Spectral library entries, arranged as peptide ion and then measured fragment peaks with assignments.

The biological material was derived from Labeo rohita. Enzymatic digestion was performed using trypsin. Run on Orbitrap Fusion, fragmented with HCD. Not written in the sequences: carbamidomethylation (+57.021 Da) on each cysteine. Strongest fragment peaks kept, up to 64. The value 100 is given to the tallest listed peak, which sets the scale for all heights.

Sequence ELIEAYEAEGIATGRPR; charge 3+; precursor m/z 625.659
102.054 6 a(1)
120.080 4
136.075 11 Imm-Y
173.091 3 int. AT
173.127 3
173.472 27
175.118 4 y(1)
181.070 2
187.144 4
197.127 13
199.180 2
201.086 4 int. EA
201.121 2
207.110 3 int. AY-CO
215.137 59 a(2)
219.147 2
225.122 9 b(2)-H2O
235.106 3 int. AY
243.132 48 b(2)
272.170 5 y(2)
293.111 5 int. YE
310.210 6
314.168 6 int. IEA
329.190 3 y(6) 2+
338.205 10 b(3)-H2O
356.217 5 b(3)
364.150 7 int. EAY
414.243 12 y(8) 2+
433.209 3
467.249 6 b(4)-H2O
478.765 6 y(9) 2+
514.283 21 y(10) 2+
570.301 3
578.803 22 y(11) 2+
586.338 3 y(5)
615.299 2
640.348 8 y(6)-NH3
657.370 4 y(6)
660.334 52 y(12) 2+
663.308 5
675.347 2
695.851 77 y(13) 2+
703.408 5
704.408 7
716.353 3
717.360 7
742.352 2
751.366 17 y(14)-H2O 2+
760.372 100 y(14) 2+
772.450 5
798.904 2
800.414 2
810.449 5 y(8)-NH3
816.914 49 y(15) 2+
827.476 4 y(8)
873.479 3
873.958 2
887.525 3
888.523 5
939.494 2 y(9)-NH3
971.570 3
1027.558 2 y(10)
1035.569 3
1139.570 2 y(11)-NH3
Confidence: 0.99